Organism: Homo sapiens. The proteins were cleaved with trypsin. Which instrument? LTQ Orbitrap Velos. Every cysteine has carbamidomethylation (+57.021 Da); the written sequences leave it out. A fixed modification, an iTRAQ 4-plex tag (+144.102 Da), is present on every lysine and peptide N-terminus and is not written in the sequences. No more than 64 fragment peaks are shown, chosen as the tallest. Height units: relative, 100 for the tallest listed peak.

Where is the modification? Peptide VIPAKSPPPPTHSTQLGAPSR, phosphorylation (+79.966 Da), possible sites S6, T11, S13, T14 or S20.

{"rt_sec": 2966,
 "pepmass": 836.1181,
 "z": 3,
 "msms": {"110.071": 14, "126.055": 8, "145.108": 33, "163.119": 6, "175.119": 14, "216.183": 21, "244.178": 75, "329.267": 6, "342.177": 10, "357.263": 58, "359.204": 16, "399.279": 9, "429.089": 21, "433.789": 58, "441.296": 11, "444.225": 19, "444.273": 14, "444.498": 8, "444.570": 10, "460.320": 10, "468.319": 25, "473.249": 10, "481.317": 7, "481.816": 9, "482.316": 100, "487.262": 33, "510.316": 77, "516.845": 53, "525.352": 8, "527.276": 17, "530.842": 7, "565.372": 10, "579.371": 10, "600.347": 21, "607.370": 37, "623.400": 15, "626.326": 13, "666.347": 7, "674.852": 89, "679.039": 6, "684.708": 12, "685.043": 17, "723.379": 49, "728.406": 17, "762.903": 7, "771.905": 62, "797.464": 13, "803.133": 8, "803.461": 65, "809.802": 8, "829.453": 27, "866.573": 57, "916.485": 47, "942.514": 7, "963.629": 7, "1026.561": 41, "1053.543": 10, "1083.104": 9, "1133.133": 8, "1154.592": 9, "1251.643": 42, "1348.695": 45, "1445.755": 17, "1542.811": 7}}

y13²⁺ at 674.852, y14²⁺ at 723.379 and y15²⁺ at 771.905 can be matched with the modification on S6, but not with it on T11. What is seen for y13²⁺ at 674.852, y14²⁺ at 723.379 and y15²⁺ at 771.905 fits S6 and does not fit S13. When tested against y13²⁺ at 674.852, y14²⁺ at 723.379 and y15²⁺ at 771.905, the placement at S6 holds and the placement at T14 does not. The site is S6, that is, VIPAKS(ph)PPPPTHSTQLGAPSR.

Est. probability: 99%
Peak annotations: {"110.07": "Imm-H", "145.11": "whole tag", "175.12": "y1", "216.18": "a1", "244.18": "b1", "329.27": "a2", "342.18": "y3-NH3", "357.26": "b2", "359.20": "y3", "399.28": "b5²⁺", "433.79": "b6-H3PO4²⁺", "441.30": "internal PAK", "482.32": "b7-H3PO4²⁺", "487.26": "y5", "525.35": "b4", "527.28": "y10²⁺", "530.84": "b8-H3PO4²⁺", "579.37": "b9-H3PO4²⁺", "600.35": "y6", "626.33": "y12²⁺", "674.85": "y13²⁺", "723.38": "y14²⁺", "728.41": "y7", "762.90": "y15-H2O²⁺", "771.91": "y15²⁺", "803.46": "precursor-H3PO4³⁺", "829.45": "y8", "866.57": "b6-H3PO4", "916.49": "y9", "942.51": "y17-H3PO4²⁺", "963.63": "b7-H3PO4", "1026.56": "y19-H3PO4²⁺", "1053.54": "y10", "1083.10": "y20-H3PO4²⁺", "1154.59": "y11", "1251.64": "y12", "1348.70": "y13", "1445.76": "y14", "1542.81": "y15"}